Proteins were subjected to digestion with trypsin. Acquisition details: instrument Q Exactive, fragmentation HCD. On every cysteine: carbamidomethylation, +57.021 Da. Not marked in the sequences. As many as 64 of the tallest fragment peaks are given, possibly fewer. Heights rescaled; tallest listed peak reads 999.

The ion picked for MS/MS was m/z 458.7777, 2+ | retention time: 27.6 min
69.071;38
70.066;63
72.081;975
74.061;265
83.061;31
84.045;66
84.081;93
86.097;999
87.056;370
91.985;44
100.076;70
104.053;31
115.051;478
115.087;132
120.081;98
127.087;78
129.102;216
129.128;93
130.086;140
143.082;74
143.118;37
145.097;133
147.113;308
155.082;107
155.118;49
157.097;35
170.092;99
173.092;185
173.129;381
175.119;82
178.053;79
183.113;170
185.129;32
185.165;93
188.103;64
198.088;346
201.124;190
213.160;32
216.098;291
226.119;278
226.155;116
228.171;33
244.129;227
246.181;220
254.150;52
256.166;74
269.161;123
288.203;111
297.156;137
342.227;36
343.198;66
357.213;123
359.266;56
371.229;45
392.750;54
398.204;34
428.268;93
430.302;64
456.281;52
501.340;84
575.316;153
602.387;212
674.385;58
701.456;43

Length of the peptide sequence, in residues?
Residue count: 9.

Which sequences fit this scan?
(+43.01)-ATVTAALVK
Posterior probability: 85%

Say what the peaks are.
72.081: Imm-V
74.061: Imm-T
84.081: Imm-K-NH3
86.097: Imm-L/I
87.056: a1
115.051: b1
115.087: int AA-CO
129.102: y1-H2O
130.086: y1-NH3
143.082: int AA
145.097: int TA-CO
147.113: y1
155.082: int TA-H2O
173.092: int TA
173.129: int TV-CO
183.113: int TV-H2O
185.129: int AL
185.165: int LV-CO
188.103: a2
198.088: b2-H2O
201.124: int TV
213.160: int LV
216.098: b2
226.119: int TAA-H2O
228.171: y2-H2O
244.129: int TAA
246.181: y2
256.166: int AAL
297.156: b3-H2O
342.227: y7-H2O 2+
343.198: int VTAA
357.213: int TAAL
359.266: y3
392.750: y8-H2O 2+
398.204: b4-H2O
430.302: y4
501.340: y5
602.387: y6
701.456: y7

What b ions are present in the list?
b1 and b2.